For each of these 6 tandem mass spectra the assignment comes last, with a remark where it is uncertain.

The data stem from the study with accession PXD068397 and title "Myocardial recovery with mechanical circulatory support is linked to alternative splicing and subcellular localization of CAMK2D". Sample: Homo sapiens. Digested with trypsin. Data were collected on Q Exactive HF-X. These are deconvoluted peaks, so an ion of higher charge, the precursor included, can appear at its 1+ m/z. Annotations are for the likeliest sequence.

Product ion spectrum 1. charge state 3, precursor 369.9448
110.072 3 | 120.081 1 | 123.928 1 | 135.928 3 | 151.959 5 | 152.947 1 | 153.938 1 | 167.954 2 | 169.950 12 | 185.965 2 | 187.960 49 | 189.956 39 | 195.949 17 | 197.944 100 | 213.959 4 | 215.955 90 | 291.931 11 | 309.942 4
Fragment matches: nothing assigned
Possible identities: unidentified
Precursor neutral mass: 1106.813 Da

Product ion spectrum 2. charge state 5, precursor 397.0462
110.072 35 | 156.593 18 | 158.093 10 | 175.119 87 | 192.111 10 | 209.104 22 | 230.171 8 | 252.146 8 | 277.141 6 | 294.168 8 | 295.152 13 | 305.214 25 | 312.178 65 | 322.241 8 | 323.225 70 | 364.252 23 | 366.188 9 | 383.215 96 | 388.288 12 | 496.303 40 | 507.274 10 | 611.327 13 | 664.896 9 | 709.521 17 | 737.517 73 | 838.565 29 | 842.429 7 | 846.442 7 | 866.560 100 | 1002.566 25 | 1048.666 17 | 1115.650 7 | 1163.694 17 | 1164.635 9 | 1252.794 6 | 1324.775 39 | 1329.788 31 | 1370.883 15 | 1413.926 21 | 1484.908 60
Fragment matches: nothing assigned
Possible identities: unknown
Precursor neutral mass: 1980.195 Da

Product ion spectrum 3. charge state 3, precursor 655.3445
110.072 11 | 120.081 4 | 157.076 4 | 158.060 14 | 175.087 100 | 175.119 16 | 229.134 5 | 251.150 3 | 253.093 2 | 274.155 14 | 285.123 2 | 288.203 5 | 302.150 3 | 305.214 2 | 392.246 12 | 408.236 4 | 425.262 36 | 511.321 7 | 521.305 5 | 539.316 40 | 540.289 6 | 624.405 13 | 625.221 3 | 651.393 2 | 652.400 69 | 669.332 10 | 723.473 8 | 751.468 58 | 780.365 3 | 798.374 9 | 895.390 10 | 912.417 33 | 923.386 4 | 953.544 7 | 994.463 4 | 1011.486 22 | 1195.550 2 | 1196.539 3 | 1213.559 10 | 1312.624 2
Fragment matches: 175.119 -> y1 +R; 288.203 -> y2 +I; 425.262 -> y3 +H; 392.246 -> b1 +[+304.2071]-S; 539.316 -> b2 +F; 408.236 -> y3-NH3; 521.305 -> b2-H2O; 511.321 -> a2; 110.072 -> imm. H; 120.081 -> imm. F; 305.214 -> intact tag
Possible identities: {"[+304.2071]-SFC[+71.0371]M[+15.9949]LSHLTQHIR": "35%"}
Precursor neutral mass: 1963.012 Da

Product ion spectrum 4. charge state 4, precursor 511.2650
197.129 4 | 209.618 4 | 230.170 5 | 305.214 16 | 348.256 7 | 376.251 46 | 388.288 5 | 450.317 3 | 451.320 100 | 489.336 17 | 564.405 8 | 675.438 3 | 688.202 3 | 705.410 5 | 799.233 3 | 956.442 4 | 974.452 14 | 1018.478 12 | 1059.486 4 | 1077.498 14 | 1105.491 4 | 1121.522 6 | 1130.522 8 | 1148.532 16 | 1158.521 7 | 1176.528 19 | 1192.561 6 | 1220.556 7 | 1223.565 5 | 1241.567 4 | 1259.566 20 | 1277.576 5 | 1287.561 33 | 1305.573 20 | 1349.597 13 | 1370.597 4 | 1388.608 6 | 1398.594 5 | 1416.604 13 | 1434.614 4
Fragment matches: nothing assigned
Possible identities: unidentified
Precursor neutral mass: 2041.031 Da

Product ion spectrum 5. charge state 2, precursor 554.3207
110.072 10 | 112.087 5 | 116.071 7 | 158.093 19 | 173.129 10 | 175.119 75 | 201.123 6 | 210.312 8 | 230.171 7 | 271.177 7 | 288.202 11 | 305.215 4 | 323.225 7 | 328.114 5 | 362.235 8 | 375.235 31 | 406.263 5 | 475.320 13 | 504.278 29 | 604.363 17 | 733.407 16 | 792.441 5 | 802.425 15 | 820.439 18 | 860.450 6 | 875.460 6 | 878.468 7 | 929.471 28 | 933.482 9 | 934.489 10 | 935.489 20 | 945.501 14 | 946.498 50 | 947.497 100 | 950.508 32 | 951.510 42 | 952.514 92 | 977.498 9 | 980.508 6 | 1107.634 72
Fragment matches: 175.119 -> y1 +R; 288.202 -> y2 +L; 375.235 -> y3 +S; 504.278 -> y4 +E; 362.235 -> b1 +[TMTpro]-G; 475.320 -> b2 +I; 604.363 -> b3 +E; 733.407 -> b4 +E; 820.439 -> b5 +S; 158.093 -> y1-NH3; 271.177 -> y2-NH3; 802.425 -> b5-H2O; 792.441 -> a5; 1107.634 -> prec; 112.087 -> imm. R-NH3; 305.215 -> intact tag
Possible identities: {"[TMTpro]-GIEESLR": "90%"}
Chemical formula: C41[13C]7H83N11[15N]2O16 | Precursor mass error: +1.1 ppm | Bonds covered: 6 of 6 | Protein: Hydroxyacyl-coenzyme A dehydrogenase, mitochondrial (HADH, Q16836) | Precursor neutral mass: 1106.627 Da

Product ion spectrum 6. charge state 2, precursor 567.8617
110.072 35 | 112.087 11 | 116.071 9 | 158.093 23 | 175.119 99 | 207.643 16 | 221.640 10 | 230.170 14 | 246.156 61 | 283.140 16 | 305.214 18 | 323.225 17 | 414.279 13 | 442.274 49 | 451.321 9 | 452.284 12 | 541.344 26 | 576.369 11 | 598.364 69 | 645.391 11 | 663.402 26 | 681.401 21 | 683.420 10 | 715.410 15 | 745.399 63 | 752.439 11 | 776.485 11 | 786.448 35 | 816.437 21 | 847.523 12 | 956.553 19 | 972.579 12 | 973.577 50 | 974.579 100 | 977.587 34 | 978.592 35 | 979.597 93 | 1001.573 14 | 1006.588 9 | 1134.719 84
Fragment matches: 175.119 -> y1 +R; 576.369 -> b3 +[TMTpro]-SLA; 663.402 -> b4 +S; 776.485 -> b5 +L; 847.523 -> b6 +A; 158.093 -> y1-NH3; 541.344 -> y5-H2O; 645.391 -> b4-H2O; 1134.719 -> prec; 112.087 -> imm. R-NH3; 305.214 -> intact tag
Possible identities: {"[TMTpro]-SLASLALR": "85%"}
Chemical formula: C44[13C]7H92N12[15N]2O14 | Precursor mass error: -0.4 ppm | Bonds covered: 5 of 7 | Protein: Acyl-coenzyme A thioesterase MBLAC2 (MBLAC2, Q68D91) | Precursor neutral mass: 1133.709 Da